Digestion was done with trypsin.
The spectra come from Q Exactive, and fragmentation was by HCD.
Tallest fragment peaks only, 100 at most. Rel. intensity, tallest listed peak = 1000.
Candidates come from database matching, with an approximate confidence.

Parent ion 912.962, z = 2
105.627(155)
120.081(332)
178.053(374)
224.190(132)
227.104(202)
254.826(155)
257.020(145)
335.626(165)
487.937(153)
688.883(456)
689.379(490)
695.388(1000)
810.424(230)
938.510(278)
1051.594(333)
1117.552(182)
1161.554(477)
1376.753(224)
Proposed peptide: EGFDPEVIKDPLYFR
Estimated confidence: 90%
Other candidates: none in contention
Modified residues: none; Theoretical neutral mass: 1823.9094 Da; Bonds covered: 4 of 14; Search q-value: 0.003; Order taken from the database: E1-D4, P5-V7, K9-D10, P11-R15
Fragment ions: 695.388 is y5; 689.379 is y11++ 13C; 688.883 is y11++; 1051.594 is y8; 120.081 is Imm-F; 938.510 is y7; 1376.753 is y11; 227.104 is int. PE